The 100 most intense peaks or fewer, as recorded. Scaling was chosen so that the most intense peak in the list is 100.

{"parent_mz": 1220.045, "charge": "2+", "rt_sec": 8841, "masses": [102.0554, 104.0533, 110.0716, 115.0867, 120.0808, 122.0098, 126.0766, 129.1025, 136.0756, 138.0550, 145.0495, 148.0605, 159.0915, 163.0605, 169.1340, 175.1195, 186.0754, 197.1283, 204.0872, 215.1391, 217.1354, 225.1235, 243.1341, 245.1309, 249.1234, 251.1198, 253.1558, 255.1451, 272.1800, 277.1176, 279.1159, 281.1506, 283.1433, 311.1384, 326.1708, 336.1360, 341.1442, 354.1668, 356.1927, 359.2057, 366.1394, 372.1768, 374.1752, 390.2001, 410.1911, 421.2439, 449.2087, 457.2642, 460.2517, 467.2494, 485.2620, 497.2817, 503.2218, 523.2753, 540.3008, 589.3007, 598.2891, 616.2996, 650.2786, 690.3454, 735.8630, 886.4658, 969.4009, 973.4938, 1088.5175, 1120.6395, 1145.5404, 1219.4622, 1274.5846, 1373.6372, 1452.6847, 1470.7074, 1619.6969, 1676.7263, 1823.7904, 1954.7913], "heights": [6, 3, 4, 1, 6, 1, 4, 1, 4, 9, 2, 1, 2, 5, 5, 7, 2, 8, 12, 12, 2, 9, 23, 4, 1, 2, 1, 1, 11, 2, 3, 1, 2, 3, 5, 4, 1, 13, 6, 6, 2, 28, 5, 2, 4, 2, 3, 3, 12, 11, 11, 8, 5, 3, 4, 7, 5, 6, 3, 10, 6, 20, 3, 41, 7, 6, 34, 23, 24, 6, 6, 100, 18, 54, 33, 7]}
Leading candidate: ELELMFGC[+45.9877]PVEGDSPVTETSPR
Confidence: very high
Mods: methylthio (MMTS) blocking on C8 | Molecular formula: C103H163N25O37S3 | Share of listed intensity explained: 79% | Backbone bonds with an ion: 18 of 21 | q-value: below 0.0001 | Observed mass: 2438.075 Da | Residues whose order the peaks leave open: E1-L2, P15-V16, S20-P21
Fragment assignments: 102.0554 a1, 104.0533 immonium M, 120.0808 immonium F, 169.1340 int. PV-CO, 175.1195 y1, 197.1283 int. PV, 215.1391 a2, 217.1354 int. LM-CO, 225.1235 b2-H2O, 243.1341 b2, 245.1309 int. LM, 251.1198 int. MF-CO, 255.1451 y2-NH3, 279.1159 int. MF, 326.1708 int. PVE, 336.1360 int. MFG, 354.1668 b3-H2O, 359.2057 y3, 372.1768 b3, 374.1752 int. ELM, 457.2642 a4, 460.2517 y4, 467.2494 b4-H2O, 485.2620 b4, 589.3007 y5, 598.2891 b5-H2O, 616.2996 b5, 690.3454 y6, 735.8630 y14++, 886.4658 y8, 969.4009 b8, 973.4938 y9, 1088.5175 y10, 1145.5404 y11, 1274.5846 y12, 1373.6372 y13, 1452.6847 y14-H2O, 1470.7074 y14, 1619.6969 y15, 1676.7263 y16, 1823.7904 y17

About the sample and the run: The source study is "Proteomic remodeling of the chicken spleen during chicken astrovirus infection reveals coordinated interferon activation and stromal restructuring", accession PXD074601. The sample under study is from Gallus gallus. The sample: strain: specific-pathogen-free White Leghorn; material: spleen; time: 4 days post-infection. Proteins were subjected to digestion with trypsin. The experiment used Q Exactive as its mass spectrometer.